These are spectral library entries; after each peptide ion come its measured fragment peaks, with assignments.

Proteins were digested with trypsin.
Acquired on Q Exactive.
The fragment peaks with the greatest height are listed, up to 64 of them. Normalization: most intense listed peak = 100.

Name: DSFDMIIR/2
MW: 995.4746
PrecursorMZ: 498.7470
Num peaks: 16
120.079 100 immonium F
129.103 9
130.051 9
143.118 27
150.353 9
175.072 22 a2
175.119 18 y1
271.176 8 y2-NH3
401.286 10 y3
420.686 10
443.125 29
515.980 12
532.331 28 y4
647.352 26 y5
794.423 21 y6
891.724 17
P(correct): 99%

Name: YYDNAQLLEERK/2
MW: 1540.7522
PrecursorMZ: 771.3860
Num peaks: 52
101.072 1 immonium Q
110.072 1
112.087 1 immonium R-NH3
119.049 4
129.102 4 y1-H2O
130.086 1 y1-NH3
136.076 100 immonium Y
147.113 3 y1
158.092 2 NA-CO internal
175.119 6
186.088 1 NA internal
200.103 2 AQ internal
202.083 1 DN-CO internal
230.077 5 DN internal
233.093 1
279.097 3 YD internal
299.140 34 a2
301.115 6 DNA internal
303.215 6 y2
304.161 5
314.147 1 NAQ internal
325.155 1
327.134 3 b2
348.115 1
355.235 1 QLL internal
365.145 2
393.138 2 YDN internal
432.259 9 y3
433.202 2
442.162 3 b3
444.169 2
460.042 1
464.177 2 YDNA internal
466.205 1
539.174 1 b4-NH3
546.288 4
561.303 9 y4
582.223 2
659.369 3
674.386 12 y5
708.538 1
787.464 22 y6
859.477 1
898.500 4 y7-NH3
915.531 12 y7
985.462 2
986.558 12 y8
1087.531 6
1100.598 7 y9
1198.614 5 y10-NH3
1215.631 25 y10
1378.697 2 y11
P(correct): 99%

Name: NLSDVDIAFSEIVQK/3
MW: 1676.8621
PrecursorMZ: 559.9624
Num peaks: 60
101.072 4 immonium Q
103.055 5
119.733 2
120.081 100 immonium F
129.103 18 y1-H2O
130.087 7 y1-NH3
136.076 12
138.091 3 y2²⁺
143.118 3
147.113 14 y1
155.118 7
159.042 2
159.092 3
165.655 2
173.129 2 LS-CO internal
183.114 15 LS-H2O internal
187.109 3 DV-CO internal
189.088 3 SE-CO internal
191.118 5 AF-CO internal
200.140 43 a2
200.618 2
201.124 16 LS internal
203.067 6 SD internal
203.103 10
207.113 4
211.109 4 b2-NH3
215.103 3 DV internal
215.140 4
217.082 14 SE internal
219.113 4 AF internal
228.135 32 b2
229.118 3 DI internal
238.597 2
239.151 4
246.370 2
257.162 10 y2-H2O
258.145 23 y2-NH3
275.171 17 y2
302.137 3 SDV internal
315.168 2 b3
326.136 3
330.132 4 DVD internal
330.166 12 SEI internal
346.140 8 FSE-H2O internal
364.153 5 FSE internal
374.241 18 y3
395.157 3
417.164 14 SDVD internal
430.196 6 b4
435.191 3 AFSE internal
487.323 5 y4
512.241 3 b5-NH3
540.225 4
609.248 3
616.361 5 y5
617.373 2
644.284 6 b6
703.396 20 y6
850.468 6 y7
1271.917 4
P(correct): 99%

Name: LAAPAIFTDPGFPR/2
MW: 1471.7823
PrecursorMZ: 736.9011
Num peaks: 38
102.056 1
115.087 2
120.081 6 immonium F
129.103 2
130.066 3
136.076 3
141.103 14 AP-CO internal
147.113 1
155.082 2 PG internal
157.134 8 a2
169.098 33 AP internal
175.119 2 y1
185.129 16 b2
187.145 1
199.181 1
212.139 2
233.166 2 IF-CO internal
240.135 7 AAP internal
254.186 2
255.146 6 y2-NH3
256.169 2 b3
261.160 1 IF internal
272.172 4 y2
282.182 11 PAI internal
302.151 2 PGF internal
311.173 2 AAPA internal
317.176 1
325.225 2 a4
353.220 2 b4
424.258 2 b5
429.252 2 PAIF internal
556.289 3 y5-NH3
573.317 100 y5
789.394 5 y7
936.459 18 y8
1049.541 8 y9
1120.582 6 y10
1217.630 7 y11
P(correct): 99%

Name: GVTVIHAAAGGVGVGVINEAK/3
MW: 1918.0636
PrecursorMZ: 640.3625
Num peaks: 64
101.071 3
110.072 16 immonium H
112.070 3
120.081 7
129.103 91 a2
130.087 4 y1-NH3
136.076 11
147.113 18 y1
157.097 20 b2
173.128 9
175.119 4
201.124 6 y2-NH3
203.067 4
209.103 7 HA internal
214.119 10 AAA internal
218.150 17 y2
226.082 4 NE-H2O internal
228.135 12 IN internal
240.134 9 b3-H2O
244.094 13 NE internal
244.166 9
251.150 3 IH internal
258.145 8 b3
262.140 4
270.182 4 GVI internal
285.193 6
313.187 6 GVGV internal
322.188 3 IHA internal
329.183 13 y3-H2O
332.109 3
339.203 8 b4-H2O
347.193 7 y3
357.176 5 INE internal
357.214 8 b4
379.110 3
419.141 4
444.208 4 y4-NH3
451.268 4 TVIH internal
461.235 30 y4
465.224 4
470.295 4 b5
513.266 8
574.321 36 y5
607.355 17 b6
664.376 4 b16-H2O²⁺
673.386 10 y6
677.371 3
678.393 24 b7
719.330 8
730.411 100 y7
749.428 18 b8
786.442 3
804.418 5
820.466 16 b9
829.477 5 y8
832.407 3
877.481 11 b10
886.504 18 y9
887.496 10
934.514 39 b11
935.501 17
1033.585 4 b12
1090.591 35 b13
1092.586 5
P(correct): 99%